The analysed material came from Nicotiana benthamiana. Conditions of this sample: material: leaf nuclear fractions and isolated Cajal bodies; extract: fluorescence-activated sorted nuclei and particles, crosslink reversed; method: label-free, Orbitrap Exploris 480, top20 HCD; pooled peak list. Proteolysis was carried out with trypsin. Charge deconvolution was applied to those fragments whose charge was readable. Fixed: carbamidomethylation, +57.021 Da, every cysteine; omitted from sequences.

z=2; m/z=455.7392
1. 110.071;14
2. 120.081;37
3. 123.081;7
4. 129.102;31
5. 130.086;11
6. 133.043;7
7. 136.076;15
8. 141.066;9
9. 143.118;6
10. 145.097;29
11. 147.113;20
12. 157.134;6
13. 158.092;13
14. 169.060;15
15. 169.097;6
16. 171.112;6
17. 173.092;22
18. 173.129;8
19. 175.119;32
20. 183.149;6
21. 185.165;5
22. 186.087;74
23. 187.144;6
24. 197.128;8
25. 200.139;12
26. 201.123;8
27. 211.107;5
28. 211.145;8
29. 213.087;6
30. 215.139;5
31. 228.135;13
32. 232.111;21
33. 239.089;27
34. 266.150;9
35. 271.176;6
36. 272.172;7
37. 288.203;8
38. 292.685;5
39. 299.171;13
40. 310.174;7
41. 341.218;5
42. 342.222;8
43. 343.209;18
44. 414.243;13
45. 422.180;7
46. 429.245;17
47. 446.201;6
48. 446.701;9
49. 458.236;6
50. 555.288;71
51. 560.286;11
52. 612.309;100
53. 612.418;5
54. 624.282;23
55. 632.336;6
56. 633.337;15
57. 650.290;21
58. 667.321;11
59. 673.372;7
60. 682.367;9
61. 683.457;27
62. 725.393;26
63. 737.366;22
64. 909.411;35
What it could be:
- ANIGPDAPR 99%
Mods: none
Elemental formula: C38H63N13O13
Theoretical neutral mass: 909.4668 Da
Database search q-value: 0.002
Precursor neutral mass: 909.464 Da
Stretches of unproven order: A1-N2
Ion assignments: 158.092 -> a2, 169.060 -> b2-NH3, 175.119 -> y1, 186.087 -> b2, 271.176 -> a3, 272.172 -> y2, 299.171 -> b3, 343.209 -> y3, 458.236 -> y4, 555.288 -> y5, 612.309 -> y6, 725.393 -> y7